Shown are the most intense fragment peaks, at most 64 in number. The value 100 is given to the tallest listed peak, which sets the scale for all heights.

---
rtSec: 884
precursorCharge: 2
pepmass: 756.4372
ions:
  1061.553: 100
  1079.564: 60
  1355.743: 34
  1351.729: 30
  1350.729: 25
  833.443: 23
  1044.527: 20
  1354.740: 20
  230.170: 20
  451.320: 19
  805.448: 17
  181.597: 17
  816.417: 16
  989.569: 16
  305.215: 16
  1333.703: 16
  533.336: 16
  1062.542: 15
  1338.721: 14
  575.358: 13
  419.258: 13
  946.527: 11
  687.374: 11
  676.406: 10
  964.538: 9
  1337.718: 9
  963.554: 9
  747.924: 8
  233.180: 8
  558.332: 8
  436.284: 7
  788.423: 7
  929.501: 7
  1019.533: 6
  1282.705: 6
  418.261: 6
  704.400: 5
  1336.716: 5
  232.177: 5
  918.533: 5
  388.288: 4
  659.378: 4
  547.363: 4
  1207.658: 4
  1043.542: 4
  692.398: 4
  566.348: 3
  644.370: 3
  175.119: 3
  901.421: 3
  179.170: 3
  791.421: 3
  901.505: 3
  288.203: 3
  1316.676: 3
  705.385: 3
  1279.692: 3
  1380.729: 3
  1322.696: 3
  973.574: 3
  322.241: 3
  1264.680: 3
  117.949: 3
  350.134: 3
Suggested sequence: [TMTpro]-NREELDK[TMTpro] (prob. 0.99)
Modified residues: a TMTpro tag on the N-terminus and a TMTpro tag on K7
Precursor mass error: -0.1 ppm
Matched intensity: 42%
Order not fixed by the main ion series: none
What each peak is:
1061.55: b6
833.44: b4
1044.53: b6-NH3
451.32: y1
805.45: a4
816.42: b4-NH3
305.22: whole tag
575.36: b2
419.26: b1
946.53: b5
687.37: b3-NH3
676.41: a3
747.92: precursor-NH3²⁺
558.33: b2-NH3
929.50: b5-NH3
704.40: b3
918.53: a5
547.36: a2
1043.54: b6-H2O
566.35: y2

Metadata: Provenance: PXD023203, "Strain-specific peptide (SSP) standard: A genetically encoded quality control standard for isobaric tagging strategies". In terms of species, the sample is from Mus musculus. Conditions of this sample: material: liver; mixed channels: liver from 8 mouse strains (129S1/SvImJ, A/J, C57BL/6J, CAST/EiJ, NOD/ShiLtJ, NZO/HlLtJ, PWK/PhJ, WSB/EiJ). Cleavage enzyme: trypsin. These are HCD spectra acquired on Orbitrap Eclipse.